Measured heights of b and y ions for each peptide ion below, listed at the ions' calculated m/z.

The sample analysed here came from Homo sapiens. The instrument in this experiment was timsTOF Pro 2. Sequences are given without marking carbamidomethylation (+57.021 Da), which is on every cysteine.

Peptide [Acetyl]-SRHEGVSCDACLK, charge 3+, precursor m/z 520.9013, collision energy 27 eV
305.141 [65%] = b5 2+
354.675 [55%] = b6 2+
398.191 [54%] = b7 2+
420.228 [96%] = y3
423.210 [48%] = b3
491.265 [35%] = y4
535.720 [33%] = b9 2+
552.253 [45%] = b4
571.238 [68%] = b10 2+
606.292 [14%] = y5
609.274 [100%] = b5
708.342 [29%] = b6
716.327 [68%] = y12 2+
766.322 [58%] = y6
853.354 [19%] = y7
1009.444 [71%] = y9

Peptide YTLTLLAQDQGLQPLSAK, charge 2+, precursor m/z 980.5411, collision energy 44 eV
265.118 [51%] = b2
479.250 [33%] = b4
515.319 [85%] = y5
592.334 [14%] = b5
643.377 [100%] = y6
705.418 [17%] = b6
756.461 [32%] = y7
813.483 [17%] = y8
941.541 [36%] = y9
1019.541 [14%] = b9
1056.568 [16%] = y10
1184.627 [36%] = y11
1204.621 [35%] = b11
1255.664 [32%] = y12
1317.705 [16%] = b12
1368.748 [57%] = y13
1445.763 [52%] = b13
1481.832 [17%] = y14

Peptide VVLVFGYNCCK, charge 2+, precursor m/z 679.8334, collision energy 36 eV
307.143 [18%] = y2
312.228 [16%] = b3
467.174 [67%] = y3
581.217 [41%] = y4
744.280 [20%] = y5
801.302 [67%] = y6
948.370 [98%] = y7
1160.523 [100%] = y9

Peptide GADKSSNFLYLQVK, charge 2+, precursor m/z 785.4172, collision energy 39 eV
246.181 [45%] = y2
372.188 [32%] = b4
374.240 [17%] = y3
459.220 [45%] = b5
487.324 [100%] = y4
546.252 [52%] = b6
650.387 [33%] = y5
660.295 [7%] = b7
763.471 [35%] = y6
807.363 [7%] = b8
910.540 [7%] = y7
920.447 [36%] = b9
1083.510 [9%] = b10
1111.615 [25%] = y9
1196.595 [25%] = b11
1198.647 [41%] = y10
1324.653 [34%] = b12
1326.742 [7%] = y11
1423.722 [35%] = b13

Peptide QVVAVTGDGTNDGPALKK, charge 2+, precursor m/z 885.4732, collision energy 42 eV
228.134 [72%] = b2
275.208 [10%] = y2
327.203 [67%] = b3
388.292 [23%] = y3
398.240 [47%] = b4
459.329 [42%] = y4
497.308 [63%] = b5
556.382 [17%] = y5
598.356 [51%] = b6
613.403 [100%] = y6
655.377 [26%] = b7
728.430 [49%] = y7
770.404 [52%] = b8
842.473 [12%] = y8
928.473 [35%] = b10
943.521 [23%] = y9
1000.542 [36%] = y10
1115.569 [44%] = y11
1157.543 [9%] = b12
1172.591 [50%] = y12
1273.638 [80%] = y13
1372.707 [39%] = y14
1443.744 [49%] = y15
1542.812 [19%] = y16

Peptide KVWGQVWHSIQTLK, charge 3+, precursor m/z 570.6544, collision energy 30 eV
361.245 [24%] = y3
413.743 [24%] = y7 2+
414.250 [33%] = b3
489.303 [97%] = y4
506.782 [67%] = y8 2+
554.788 [24%] = b9 2+
556.317 [100%] = y9 2+
599.330 [47%] = b5
602.387 [60%] = y5
648.857 [74%] = y11 2+
689.419 [66%] = y6
698.398 [50%] = b6
741.896 [57%] = y12 2+
791.430 [48%] = y13 2+
826.478 [48%] = y7
884.478 [53%] = b7
1012.557 [12%] = y8
1111.626 [23%] = y9
1221.653 [12%] = b10
1296.706 [12%] = y11

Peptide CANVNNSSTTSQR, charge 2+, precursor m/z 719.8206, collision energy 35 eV
346.118 [69%] = b3
445.186 [55%] = b4
679.337 [24%] = y6
880.412 [100%] = y8
994.455 [47%] = y9

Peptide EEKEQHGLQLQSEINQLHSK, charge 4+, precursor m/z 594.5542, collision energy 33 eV
234.145 [61%] = y2
363.698 [100%] = y6 2+
371.204 [84%] = y3
484.288 [32%] = y4
528.278 [50%] = y9 2+
660.831 [29%] = b11 2+
726.389 [60%] = y6
781.348 [45%] = b6
838.369 [88%] = b7
839.473 [51%] = y7
882.432 [23%] = b15 2+
951.453 [49%] = b8
968.516 [31%] = y8
1192.596 [28%] = b10
1296.691 [20%] = y11

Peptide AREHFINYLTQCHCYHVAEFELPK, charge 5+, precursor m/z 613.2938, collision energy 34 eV
244.166 [37%] = y2
494.247 [44%] = b4
516.257 [100%] = b8 2+
572.799 [62%] = b9 2+
633.361 [29%] = y5
641.315 [31%] = b5
687.352 [40%] = b11 2+
754.399 [27%] = b6
762.403 [94%] = y6
767.367 [29%] = b12 2+
833.440 [67%] = y7
868.442 [67%] = b7
909.409 [32%] = y14 2+
932.509 [65%] = y8
997.443 [92%] = b15 2+

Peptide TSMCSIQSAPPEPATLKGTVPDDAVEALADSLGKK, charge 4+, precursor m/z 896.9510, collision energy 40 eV
451.769 [77%] = y9 2+
480.158 [14%] = b4
532.345 [95%] = y5
565.824 [92%] = y11 2+
567.190 [35%] = b5
647.372 [16%] = y6
718.409 [51%] = y7
764.896 [100%] = y15 2+
808.333 [14%] = b7
831.493 [14%] = y8
893.465 [15%] = y18 2+
895.365 [15%] = b8
900.437 [89%] = b17 2+
902.531 [51%] = y9
966.402 [93%] = b9
1031.573 [16%] = y10
1130.642 [84%] = y11
1135.046 [55%] = b22 2+
1148.623 [27%] = y23 2+
1310.197 [28%] = y26 2+
1389.232 [35%] = y28 2+
1528.785 [47%] = y15

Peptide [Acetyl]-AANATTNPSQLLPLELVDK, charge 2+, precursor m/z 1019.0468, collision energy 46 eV
262.140 [28%] = y2
299.135 [19%] = b3
361.208 [5%] = y3
370.172 [84%] = b4
471.220 [49%] = b5
474.292 [41%] = y4
572.267 [30%] = b6
603.335 [29%] = y5
686.310 [30%] = b7
783.363 [15%] = b8
813.472 [100%] = y7
926.556 [47%] = y8
998.454 [23%] = b10
1039.640 [12%] = y9
1111.538 [16%] = b11
1167.698 [51%] = y10
1224.622 [24%] = b12
1254.730 [6%] = y11
1351.783 [45%] = y12
1465.826 [18%] = y13
1563.801 [6%] = b15
1566.874 [13%] = y14

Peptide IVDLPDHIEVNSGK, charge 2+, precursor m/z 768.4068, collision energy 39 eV
291.166 [59%] = y3
328.187 [56%] = b3
405.209 [30%] = y4
633.320 [100%] = y6
883.463 [13%] = y8
1032.536 [15%] = b9
1095.543 [49%] = y10
1323.654 [14%] = y12

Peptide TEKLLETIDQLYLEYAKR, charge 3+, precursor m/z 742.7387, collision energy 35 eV
374.251 [82%] = y3
390.224 [100%] = y6 2+
408.229 [30%] = b7 2+
472.277 [46%] = b4
522.285 [65%] = b9 2+
528.298 [96%] = y8 2+
537.314 [31%] = y4
585.361 [37%] = b5
586.314 [66%] = b10 2+
642.856 [53%] = b11 2+
666.357 [54%] = y5
706.383 [12%] = y11 2+
714.403 [26%] = b6
756.906 [36%] = y12 2+
779.441 [45%] = y6
780.930 [48%] = b13 2+
815.451 [40%] = b7
821.428 [26%] = y13 2+
934.512 [74%] = y15 2+
942.504 [42%] = y7
962.501 [35%] = b16 2+
998.559 [51%] = y16 2+
1026.549 [43%] = b17 2+
1043.562 [27%] = b9
1055.588 [54%] = y8
1171.620 [55%] = b10
1183.647 [55%] = y9
1284.705 [11%] = b11
1298.674 [27%] = y10